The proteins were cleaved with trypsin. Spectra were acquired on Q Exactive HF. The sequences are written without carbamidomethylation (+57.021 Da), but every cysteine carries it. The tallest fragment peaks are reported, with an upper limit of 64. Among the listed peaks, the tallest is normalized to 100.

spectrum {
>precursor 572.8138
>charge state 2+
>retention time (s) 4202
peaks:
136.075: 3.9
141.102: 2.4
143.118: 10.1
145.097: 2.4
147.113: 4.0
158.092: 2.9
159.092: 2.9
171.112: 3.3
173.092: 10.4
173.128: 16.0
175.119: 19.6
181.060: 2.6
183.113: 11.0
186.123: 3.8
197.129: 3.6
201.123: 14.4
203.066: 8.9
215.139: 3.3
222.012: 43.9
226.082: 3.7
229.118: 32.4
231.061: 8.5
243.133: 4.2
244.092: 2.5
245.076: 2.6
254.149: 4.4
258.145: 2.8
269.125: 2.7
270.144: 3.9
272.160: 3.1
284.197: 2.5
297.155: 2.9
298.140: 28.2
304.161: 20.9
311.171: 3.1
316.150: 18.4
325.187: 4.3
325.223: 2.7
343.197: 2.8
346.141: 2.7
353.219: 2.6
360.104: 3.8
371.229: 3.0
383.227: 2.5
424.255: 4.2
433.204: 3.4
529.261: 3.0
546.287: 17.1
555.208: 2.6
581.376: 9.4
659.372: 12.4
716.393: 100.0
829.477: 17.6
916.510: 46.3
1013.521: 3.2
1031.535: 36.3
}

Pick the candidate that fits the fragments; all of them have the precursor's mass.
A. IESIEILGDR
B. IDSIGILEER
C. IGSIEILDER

Option B: IDSIGILEER. Matched ions (b and y): 3 for A, 11 for B and 6 for C.

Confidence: firm
Matched peaks:
716.393: y6
916.510: y8
1031.535: y9
229.118: b2
298.140: b3-H2O
304.161: y2
175.119: y1
316.150: b3
829.477: y7
546.287: y4
201.123: a2
659.372: y5
143.118: int IG-CO
203.066: int DS
243.133: int LE
433.204: y3
215.139: int LE-CO
171.112: int IG
1013.521: y9-H2O
529.261: y4-NH3
371.229: int SIGI
158.092: y1-NH3
258.145: int SIG
284.197: int IGI